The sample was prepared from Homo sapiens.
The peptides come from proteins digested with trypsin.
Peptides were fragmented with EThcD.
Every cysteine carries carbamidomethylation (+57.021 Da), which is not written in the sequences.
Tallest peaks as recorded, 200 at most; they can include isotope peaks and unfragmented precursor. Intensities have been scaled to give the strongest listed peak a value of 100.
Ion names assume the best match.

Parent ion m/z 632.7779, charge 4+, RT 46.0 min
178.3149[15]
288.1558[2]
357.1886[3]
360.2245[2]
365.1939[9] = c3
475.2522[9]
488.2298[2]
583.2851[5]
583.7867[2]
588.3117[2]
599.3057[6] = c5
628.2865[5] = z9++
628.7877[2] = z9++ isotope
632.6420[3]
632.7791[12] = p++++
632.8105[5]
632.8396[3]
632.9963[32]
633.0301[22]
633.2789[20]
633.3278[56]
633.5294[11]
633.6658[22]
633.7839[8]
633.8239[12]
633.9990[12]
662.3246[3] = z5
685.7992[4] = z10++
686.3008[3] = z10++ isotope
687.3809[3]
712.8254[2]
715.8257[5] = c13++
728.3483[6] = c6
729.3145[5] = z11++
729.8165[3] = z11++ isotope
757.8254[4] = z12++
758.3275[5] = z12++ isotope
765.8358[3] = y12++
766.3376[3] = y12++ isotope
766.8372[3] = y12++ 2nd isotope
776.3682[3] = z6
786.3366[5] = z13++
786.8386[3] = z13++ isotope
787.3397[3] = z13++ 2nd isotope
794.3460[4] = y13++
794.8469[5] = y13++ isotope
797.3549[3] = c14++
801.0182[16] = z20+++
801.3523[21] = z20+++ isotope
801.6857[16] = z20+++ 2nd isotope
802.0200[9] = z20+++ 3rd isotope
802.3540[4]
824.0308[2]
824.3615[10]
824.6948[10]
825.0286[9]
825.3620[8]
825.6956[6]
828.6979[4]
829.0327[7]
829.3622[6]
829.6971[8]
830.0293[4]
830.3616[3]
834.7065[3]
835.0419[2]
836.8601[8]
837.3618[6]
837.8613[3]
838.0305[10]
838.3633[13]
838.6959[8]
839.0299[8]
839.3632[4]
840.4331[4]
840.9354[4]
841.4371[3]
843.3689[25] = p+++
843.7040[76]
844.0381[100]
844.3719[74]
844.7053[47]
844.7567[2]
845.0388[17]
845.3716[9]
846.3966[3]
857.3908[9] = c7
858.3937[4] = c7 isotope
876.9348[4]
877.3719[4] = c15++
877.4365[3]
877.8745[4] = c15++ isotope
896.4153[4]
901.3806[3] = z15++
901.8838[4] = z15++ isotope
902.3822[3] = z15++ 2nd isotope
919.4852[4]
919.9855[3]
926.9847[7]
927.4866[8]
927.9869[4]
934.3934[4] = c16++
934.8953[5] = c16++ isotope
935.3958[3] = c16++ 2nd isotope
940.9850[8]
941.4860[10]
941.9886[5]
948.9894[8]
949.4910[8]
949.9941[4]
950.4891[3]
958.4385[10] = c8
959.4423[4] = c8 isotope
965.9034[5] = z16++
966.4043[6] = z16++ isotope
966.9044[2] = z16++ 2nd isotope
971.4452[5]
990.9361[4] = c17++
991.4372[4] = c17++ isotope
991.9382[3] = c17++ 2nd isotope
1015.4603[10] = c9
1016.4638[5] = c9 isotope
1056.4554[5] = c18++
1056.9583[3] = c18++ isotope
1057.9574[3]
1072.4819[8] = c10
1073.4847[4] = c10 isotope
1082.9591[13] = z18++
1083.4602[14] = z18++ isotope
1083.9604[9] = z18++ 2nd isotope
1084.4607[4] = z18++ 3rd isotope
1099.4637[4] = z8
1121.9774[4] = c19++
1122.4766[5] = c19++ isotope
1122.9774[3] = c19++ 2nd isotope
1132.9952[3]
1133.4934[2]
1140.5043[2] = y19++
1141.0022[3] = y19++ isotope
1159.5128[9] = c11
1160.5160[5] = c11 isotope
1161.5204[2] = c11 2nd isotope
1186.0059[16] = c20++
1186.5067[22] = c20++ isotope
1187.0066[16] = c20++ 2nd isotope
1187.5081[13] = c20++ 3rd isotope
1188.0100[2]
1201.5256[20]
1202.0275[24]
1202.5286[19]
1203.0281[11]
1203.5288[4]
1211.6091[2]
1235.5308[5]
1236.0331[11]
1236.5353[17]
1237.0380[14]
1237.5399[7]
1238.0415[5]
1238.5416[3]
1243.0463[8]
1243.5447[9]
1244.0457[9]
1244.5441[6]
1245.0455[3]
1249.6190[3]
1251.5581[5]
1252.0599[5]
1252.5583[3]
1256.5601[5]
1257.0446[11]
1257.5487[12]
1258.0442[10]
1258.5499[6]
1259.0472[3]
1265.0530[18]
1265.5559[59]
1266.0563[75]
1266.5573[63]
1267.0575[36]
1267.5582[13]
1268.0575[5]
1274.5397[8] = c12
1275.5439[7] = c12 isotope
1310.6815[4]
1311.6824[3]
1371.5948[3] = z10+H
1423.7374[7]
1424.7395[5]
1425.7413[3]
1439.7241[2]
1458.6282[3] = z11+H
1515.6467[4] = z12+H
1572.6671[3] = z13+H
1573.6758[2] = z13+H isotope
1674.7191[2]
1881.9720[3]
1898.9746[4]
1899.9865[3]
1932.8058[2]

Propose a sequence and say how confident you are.
[-17.0265]-QHVHPEETGGSDRYCNLMMQR
How sure: 99%
Competing matches: -

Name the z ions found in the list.
z5, z6, z8, z9, z10, z11, z12, z13, z15, z16, z18 and z20.

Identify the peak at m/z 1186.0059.
The peak at m/z 1186.0059 is c20++: the first 20 residues (QHVHPEETGGSDRYCNLMMQ), charge 2+.

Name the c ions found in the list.
c3, c5, c6, c7, c8, c9, c10, c11, c12, c13, c14, c15, c16, c17, c18, c19 and c20.